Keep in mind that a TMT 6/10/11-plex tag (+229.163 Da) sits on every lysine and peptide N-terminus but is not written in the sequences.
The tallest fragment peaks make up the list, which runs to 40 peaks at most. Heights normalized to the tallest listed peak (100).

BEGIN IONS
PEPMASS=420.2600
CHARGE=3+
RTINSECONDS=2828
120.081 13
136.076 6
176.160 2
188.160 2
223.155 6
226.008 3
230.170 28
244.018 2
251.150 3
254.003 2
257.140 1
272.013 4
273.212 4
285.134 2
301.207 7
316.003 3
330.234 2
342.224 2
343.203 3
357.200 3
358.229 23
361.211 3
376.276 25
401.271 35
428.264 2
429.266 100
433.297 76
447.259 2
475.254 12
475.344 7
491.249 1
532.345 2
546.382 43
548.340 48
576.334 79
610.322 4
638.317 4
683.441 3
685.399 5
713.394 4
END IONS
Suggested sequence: AGAFHLGK
Match confidence: 0.99
Modifications: only the fixed ones; Mass error: -1.4 ppm; Explained intensity: 89%; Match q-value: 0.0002
Ion assignments: 120.081 (Imm-F) | 223.155 (internal HL-CO) | 230.170 (tag ion) | 251.150 (internal HL) | 257.140 (internal FH-CO) | 273.212 (a1) | 285.134 (internal FH) | 301.207 (b1) | 330.234 (a2) | 342.224 (y4 2+) | 357.200 (b5 2+) | 358.229 (b2) | 376.276 (y1) | 401.271 (a3) | 429.266 (b3) | 433.297 (y2) | 546.382 (y3) | 548.340 (a4) | 576.334 (b4) | 683.441 (y4) | 685.399 (a5) | 713.394 (b5)

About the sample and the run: Sample from Drosophila melanogaster. The study asks how the skeletal muscle proteome of Drosophila changes with age, as part of work on the ubiquitin-conjugating enzyme UBE2D/eff in proteostasis. Thoraces from young (1-week) and old (8-week) male w1118 flies (5 biological replicates each) were TMT-labelled, pooled and fractionated, so every run holds all samples. Sample conditions: run type: fraction series; strain: w1118; material: thorax (skeletal muscle), male; mixed conditions: age 1 week and 8 weeks; fraction: 9. Digested with trypsin. The instrument in this experiment was Orbitrap Fusion; ions were fragmented by HCD.